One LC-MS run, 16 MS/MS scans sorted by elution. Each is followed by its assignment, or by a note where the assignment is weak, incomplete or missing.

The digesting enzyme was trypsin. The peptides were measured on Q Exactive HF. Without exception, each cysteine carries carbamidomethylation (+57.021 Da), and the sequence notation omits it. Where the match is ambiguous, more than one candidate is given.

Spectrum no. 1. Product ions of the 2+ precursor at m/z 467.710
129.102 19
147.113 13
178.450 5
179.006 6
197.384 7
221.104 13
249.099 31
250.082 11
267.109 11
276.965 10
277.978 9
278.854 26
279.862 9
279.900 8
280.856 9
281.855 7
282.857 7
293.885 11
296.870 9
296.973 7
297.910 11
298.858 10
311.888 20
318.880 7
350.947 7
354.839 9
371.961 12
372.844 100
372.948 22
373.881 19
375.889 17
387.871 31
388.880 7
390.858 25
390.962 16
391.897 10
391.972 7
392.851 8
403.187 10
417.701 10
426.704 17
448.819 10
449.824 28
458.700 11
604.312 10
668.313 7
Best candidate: EHMDKM(ox)K (confidence 35%); else EHM(ox)DKMK (confidence 20%)
Localization is not certain.
Precursor neutral mass: 933.405 Da
Marked peaks (best match): y1 +K 147.113 | y5 668.313 | y6^2 +H 403.187 | b2 +EH 267.109 | y1-H2O 129.102 | y5-CH4SO 604.312 | b2-H2O 249.099 | p-H2O^2 458.700

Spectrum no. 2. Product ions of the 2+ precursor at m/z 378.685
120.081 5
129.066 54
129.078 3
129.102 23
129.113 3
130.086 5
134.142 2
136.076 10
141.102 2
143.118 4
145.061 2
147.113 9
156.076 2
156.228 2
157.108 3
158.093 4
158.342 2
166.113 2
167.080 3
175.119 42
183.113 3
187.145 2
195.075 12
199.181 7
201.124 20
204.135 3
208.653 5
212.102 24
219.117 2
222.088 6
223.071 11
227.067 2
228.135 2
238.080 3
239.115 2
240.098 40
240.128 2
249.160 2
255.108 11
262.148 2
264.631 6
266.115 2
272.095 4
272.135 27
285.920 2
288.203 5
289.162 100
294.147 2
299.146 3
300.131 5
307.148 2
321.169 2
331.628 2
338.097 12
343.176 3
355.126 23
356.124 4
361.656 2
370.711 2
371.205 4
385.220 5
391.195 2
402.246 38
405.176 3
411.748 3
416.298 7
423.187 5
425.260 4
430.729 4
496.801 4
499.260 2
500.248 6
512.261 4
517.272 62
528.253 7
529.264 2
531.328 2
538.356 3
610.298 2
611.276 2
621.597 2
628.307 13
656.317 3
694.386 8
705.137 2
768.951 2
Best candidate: (pyro)-QAGDLGGR (confidence 55%)
Precursor neutral mass: 755.355 Da
Marked peaks: y1 +R 175.119 | y3 +GG 289.162 | y4 +L 402.246 | y5 +D 517.272 | b3 +(pyro)-QAG 240.098 | b4 +D 355.126 | y1-H2O 157.108 | y1-NH3 158.093 | y3-NH3 272.135 | y4-NH3 385.220 | y5-H2O 499.260 | y5-NH3 500.248 | y7-NH3 628.307 | b3-H2O 222.088 | b3-NH3 223.071 | b4-NH3 338.097 | a3 212.102 | internal-AG 129.066 | internal-LGG 228.135 | Imm-R 129.113

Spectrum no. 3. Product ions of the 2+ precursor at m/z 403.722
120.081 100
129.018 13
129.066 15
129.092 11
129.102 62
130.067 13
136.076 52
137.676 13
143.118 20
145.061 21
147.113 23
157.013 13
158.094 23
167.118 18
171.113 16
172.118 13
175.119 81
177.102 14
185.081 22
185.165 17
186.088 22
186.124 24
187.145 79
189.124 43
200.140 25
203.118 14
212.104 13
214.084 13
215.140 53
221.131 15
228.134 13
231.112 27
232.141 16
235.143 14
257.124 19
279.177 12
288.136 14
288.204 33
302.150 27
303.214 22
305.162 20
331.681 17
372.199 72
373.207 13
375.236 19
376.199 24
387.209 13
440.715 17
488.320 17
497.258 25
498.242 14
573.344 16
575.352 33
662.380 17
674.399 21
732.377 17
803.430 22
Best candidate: SGSSLSLR (confidence 90%)
Matched intensity: 19%
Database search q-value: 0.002
Precursor neutral mass: 805.429 Da
Residues whose order the peaks leave open: S1-G2
Marked peaks: y1 +R 175.119 | y2 +L 288.204 | y3 +S 375.236 | y4 +L 488.320 | y5 +S 575.352 | y6 +S 662.380 | b2 +SG 145.061 | y1-NH3 158.094 | y5-H2O^2 279.177 | b3-H2O 214.084

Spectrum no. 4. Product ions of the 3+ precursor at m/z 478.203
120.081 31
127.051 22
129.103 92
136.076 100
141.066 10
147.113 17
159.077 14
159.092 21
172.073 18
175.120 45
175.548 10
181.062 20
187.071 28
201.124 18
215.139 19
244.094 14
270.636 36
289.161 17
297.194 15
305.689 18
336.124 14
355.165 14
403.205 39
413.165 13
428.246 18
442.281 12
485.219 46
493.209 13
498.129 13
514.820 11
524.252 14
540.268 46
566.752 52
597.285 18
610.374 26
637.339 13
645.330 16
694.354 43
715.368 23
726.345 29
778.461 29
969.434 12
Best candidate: GGGEYGDAWHNGGR (confidence 99%)
Matched intensity: 49%
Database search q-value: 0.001
Precursor neutral mass: 1431.587 Da
Residues whose order the peaks leave open: G6-A8
Marked peaks: y1 +R 175.120 | y3 +GG 289.161 | y4 +N 403.205 | y5 +H 540.268 | y5^2 270.636 | y6 +W 726.345 | y9 +GDA 969.434 | y9^2 485.219 | y10^2 +Y 566.752 | b3 +GGG 172.073 | y6-NH3^2 355.165 | internal-GE-CO 159.077 | internal-GE 187.071 | internal-GGE 244.094 | Imm-Y 136.076 | Imm-W 159.092

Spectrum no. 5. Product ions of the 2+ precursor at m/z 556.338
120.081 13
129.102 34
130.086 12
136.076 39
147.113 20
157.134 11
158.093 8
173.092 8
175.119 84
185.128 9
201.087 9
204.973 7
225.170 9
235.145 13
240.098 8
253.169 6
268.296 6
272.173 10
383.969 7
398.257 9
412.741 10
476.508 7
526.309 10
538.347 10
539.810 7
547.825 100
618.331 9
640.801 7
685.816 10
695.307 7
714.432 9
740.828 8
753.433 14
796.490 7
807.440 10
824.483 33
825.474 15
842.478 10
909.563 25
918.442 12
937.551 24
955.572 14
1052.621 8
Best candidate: RLQQLNAIR (confidence 95%)
Matched intensity: 56%
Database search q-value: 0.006
Precursor neutral mass: 1110.661 Da
Residues whose order the peaks leave open: L5-N6
Marked peaks: y1 +R 175.119 | y6 714.432 | y7 +Q 842.478 | y8 +L 955.572 | b3 +RLQ 398.257 | b4 +Q 526.309 | b6 +LN 753.433 | b7 +A 824.483 | b7^2 412.741 | b8 +I 937.551 | y1-NH3 158.093 | b2-NH3 253.169 | b7-NH3 807.440 | a8 909.563 | p-NH3^2 547.825 | internal-AI-CO 157.134 | internal-AI 185.128

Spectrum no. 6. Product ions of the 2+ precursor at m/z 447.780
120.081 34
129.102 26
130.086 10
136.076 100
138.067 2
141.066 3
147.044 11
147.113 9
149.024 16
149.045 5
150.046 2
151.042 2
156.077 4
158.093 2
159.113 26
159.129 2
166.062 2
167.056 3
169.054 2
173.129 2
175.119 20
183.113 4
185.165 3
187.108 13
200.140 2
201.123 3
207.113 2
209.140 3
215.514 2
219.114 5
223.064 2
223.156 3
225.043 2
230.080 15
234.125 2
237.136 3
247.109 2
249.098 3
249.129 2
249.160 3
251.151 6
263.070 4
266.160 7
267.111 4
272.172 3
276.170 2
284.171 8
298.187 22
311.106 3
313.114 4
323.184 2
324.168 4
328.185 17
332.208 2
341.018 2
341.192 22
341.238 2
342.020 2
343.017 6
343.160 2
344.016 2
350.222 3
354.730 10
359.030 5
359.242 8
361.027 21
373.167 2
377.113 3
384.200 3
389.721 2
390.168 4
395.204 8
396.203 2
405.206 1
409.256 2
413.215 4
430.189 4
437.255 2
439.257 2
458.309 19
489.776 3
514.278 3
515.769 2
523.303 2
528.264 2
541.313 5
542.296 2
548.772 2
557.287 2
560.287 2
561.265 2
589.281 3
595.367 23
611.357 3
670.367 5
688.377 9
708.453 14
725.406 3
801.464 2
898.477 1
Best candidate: SVLHVALR (confidence 65%)
Precursor neutral mass: 893.545 Da
Marked peaks: y1 +R 175.119 | y3 +AL 359.242 | y4 +V 458.309 | y5 +H 595.367 | y5^2 298.187 | y6 +L 708.453 | y6^2 354.730 | b2 +SV 187.108 | b4 +LH 437.255 | y1-NH3 158.093 | a2 159.113 | a4 409.256 | internal-VLH 350.222
Probably co-isolated: YM(ox)DNIFKEHK [z=3] - y1 147.113 | y2 284.171 | b2 311.106 | y3 413.215 | y4 541.313 | y5 688.377 | y6 801.464

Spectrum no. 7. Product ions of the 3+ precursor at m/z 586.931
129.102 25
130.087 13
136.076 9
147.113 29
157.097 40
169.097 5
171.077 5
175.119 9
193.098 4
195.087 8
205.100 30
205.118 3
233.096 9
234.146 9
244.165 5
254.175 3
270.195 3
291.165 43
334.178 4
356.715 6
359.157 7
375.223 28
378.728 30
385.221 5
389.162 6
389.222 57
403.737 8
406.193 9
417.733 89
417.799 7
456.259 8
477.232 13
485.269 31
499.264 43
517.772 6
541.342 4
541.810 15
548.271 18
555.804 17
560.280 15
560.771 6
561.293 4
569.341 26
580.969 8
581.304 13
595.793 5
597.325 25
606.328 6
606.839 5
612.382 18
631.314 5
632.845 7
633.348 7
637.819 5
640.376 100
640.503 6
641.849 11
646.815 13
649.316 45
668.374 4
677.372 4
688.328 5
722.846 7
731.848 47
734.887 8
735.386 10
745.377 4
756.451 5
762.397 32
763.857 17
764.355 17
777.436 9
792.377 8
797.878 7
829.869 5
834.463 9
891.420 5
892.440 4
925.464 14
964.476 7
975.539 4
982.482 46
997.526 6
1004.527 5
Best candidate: TMSM(ox)EEYDTPNLRR (confidence 90%)
Matched intensity: 15%
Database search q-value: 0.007
Precursor neutral mass: 1757.771 Da
Residues whose order the peaks leave open: T1-M2, S3-M4, Y7-D8, T9-R13
Marked peaks: y1 +R 175.119 | y6 756.451 | y6^2 378.728 | y8^2 +YD 517.772 | y10^2 +EE 646.815 | y12^2 +SM(ox) 763.857 | b2 +TM 233.096 | y10-H2O^2 637.819 | y12-CH4SO^2 731.848 | a2 205.100 | Imm-Y 136.076 | y12^2 M+1 764.355

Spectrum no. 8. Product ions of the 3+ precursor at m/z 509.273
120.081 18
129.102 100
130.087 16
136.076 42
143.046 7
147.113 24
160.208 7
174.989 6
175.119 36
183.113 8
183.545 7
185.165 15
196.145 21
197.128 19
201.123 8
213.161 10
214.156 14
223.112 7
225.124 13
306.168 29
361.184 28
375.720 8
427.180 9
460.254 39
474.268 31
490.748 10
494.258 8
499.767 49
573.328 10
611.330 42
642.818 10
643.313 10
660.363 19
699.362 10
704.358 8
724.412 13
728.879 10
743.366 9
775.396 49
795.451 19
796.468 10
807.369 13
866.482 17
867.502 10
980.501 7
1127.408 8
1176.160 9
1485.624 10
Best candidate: KLDDSTAALHELGR (confidence 90%)
Matched intensity: 23%
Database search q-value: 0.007
Precursor neutral mass: 1524.797 Da
Residues whose order the peaks leave open: D3-T6, E11-G13
Marked peaks: y1 +R 175.119 | y4 +ELG 474.268 | y5 +H 611.330 | y5^2 306.168 | y6 +L 724.412 | y7 +A 795.451 | y8 +A 866.482 | y12^2 642.818 | y13^2 +L 699.362

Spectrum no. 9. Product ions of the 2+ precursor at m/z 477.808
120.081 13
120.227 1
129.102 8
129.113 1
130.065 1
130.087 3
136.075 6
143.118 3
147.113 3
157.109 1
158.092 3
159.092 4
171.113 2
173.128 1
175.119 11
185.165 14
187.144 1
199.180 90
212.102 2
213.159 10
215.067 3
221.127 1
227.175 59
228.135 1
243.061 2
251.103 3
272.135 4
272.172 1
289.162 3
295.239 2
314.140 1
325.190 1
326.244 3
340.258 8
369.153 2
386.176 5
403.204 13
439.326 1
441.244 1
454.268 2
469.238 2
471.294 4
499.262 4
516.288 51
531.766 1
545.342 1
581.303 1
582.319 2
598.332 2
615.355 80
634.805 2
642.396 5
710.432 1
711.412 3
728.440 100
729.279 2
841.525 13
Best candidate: LLIVLNNR (confidence 99%)
Matched intensity: 85%
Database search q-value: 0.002
Precursor neutral mass: 953.601 Da
Residues whose order the peaks leave open: none
Marked peaks: y1 +R 175.119 | y2 +N 289.162 | y3 +N 403.204 | y4 +L 516.288 | y5 +V 615.355 | y6 +I 728.440 | y7 +L 841.525 | b2 +LL 227.175 | b3 +I 340.258 | b4 +V 439.326 | y1-H2O 157.109 | y1-NH3 158.092 | y2-NH3 272.135 | y3-NH3 386.176 | y4-NH3 499.262 | y5-NH3 598.332 | y6-NH3 711.412 | a2 199.180 | internal-IV-CO 185.165 | internal-IV 213.159 | internal-LN 228.135 | internal-LIV 326.244 | internal-VLNN 441.244 | Imm-R 129.113

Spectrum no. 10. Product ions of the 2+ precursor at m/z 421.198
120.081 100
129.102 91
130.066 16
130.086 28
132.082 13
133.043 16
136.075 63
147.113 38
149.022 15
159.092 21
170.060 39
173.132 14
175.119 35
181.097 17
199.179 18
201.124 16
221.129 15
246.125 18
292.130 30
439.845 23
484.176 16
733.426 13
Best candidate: unassigned
Precursor neutral mass: 840.381 Da

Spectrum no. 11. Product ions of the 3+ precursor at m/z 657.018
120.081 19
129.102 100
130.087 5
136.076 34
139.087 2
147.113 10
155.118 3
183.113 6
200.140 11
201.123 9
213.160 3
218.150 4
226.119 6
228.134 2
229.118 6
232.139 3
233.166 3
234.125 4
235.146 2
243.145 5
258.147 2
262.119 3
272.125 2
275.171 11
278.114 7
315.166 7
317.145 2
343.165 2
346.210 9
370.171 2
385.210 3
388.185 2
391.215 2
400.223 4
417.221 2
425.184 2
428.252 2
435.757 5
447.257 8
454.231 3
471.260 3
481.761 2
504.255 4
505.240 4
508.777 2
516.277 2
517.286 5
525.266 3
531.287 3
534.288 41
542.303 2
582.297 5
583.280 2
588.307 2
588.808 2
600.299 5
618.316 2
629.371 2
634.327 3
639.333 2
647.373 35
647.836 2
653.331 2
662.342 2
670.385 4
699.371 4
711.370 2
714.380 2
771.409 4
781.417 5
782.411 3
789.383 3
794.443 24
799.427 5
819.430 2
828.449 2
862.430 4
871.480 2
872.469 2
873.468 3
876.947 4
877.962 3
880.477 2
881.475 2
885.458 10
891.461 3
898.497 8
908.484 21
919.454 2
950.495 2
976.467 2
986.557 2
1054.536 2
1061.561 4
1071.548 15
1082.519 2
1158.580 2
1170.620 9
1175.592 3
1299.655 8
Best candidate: unidentified
Precursor neutral mass: 1968.032 Da

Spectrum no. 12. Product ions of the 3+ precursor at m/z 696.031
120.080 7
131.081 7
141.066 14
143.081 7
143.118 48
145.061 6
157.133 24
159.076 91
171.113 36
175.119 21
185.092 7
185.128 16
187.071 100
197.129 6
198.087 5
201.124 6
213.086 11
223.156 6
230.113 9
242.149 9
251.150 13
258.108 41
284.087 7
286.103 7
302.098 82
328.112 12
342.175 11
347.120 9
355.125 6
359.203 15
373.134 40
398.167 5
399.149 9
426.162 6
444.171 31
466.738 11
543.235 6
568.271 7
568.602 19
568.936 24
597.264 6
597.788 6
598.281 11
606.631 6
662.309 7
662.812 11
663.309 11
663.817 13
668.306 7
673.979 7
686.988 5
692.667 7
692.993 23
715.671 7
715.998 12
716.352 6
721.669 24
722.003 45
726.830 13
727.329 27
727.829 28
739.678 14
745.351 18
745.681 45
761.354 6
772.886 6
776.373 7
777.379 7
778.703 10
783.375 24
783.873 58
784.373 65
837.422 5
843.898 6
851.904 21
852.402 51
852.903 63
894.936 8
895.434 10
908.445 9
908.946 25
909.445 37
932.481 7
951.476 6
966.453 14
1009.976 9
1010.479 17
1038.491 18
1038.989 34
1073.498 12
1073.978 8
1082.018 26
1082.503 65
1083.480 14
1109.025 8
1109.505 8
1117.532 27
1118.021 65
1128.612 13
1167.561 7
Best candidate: no peptide assigned
Precursor neutral mass: 2085.071 Da

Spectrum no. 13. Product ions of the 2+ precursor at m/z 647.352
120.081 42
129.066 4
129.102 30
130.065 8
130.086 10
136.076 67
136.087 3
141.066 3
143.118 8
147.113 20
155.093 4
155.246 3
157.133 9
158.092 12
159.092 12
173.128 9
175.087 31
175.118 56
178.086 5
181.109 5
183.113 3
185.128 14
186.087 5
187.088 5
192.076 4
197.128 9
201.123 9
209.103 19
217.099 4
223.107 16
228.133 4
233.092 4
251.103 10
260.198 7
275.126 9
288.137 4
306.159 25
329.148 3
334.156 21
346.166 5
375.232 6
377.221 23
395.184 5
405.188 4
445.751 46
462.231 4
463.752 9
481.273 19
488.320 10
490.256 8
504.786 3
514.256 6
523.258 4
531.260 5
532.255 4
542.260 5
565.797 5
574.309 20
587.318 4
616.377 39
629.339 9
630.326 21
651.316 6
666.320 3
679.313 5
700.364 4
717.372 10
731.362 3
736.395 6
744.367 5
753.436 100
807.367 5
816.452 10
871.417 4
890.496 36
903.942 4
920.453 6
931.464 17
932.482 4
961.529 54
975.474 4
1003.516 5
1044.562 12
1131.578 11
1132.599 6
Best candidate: no peptide assigned
Precursor neutral mass: 1292.689 Da

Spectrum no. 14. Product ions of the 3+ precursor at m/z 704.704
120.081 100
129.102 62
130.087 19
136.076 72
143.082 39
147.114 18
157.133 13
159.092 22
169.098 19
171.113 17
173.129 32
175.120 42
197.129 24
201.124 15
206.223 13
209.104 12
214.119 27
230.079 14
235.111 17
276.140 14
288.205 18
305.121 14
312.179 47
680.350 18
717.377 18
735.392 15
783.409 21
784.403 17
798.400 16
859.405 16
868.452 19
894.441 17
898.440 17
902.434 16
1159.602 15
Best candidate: not identified
Precursor neutral mass: 2111.090 Da

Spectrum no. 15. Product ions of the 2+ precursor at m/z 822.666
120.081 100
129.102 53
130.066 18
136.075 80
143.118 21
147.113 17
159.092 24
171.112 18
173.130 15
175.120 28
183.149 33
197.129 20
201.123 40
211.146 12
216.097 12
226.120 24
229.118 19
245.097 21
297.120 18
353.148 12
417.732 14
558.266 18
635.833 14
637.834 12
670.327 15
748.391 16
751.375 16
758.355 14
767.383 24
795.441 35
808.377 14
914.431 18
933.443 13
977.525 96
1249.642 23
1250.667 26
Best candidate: unassigned
Precursor neutral mass: 1643.317 Da

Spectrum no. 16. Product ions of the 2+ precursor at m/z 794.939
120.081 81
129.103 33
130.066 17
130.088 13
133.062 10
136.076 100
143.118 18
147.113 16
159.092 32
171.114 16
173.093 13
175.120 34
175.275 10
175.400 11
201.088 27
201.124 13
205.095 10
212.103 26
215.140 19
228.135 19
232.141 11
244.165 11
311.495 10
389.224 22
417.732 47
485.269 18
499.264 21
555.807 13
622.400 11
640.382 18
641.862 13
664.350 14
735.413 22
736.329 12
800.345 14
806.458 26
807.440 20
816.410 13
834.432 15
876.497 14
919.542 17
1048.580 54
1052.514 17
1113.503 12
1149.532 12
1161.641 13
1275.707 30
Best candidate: EAINIELAFQTIAR (confidence 98%)
Matched intensity: 30%
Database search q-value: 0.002
Precursor neutral mass: 1587.863 Da
Residues whose order the peaks leave open: E1-A2, N4-I5, F9-A13
Marked peaks: y1 +R 175.120 | y6 735.413 | y7 +A 806.458 | y8 +L 919.542 | y9 +E 1048.580 | y11 +NI 1275.707 | b2 +EA 201.088 | a2 173.093 | Imm-F 120.081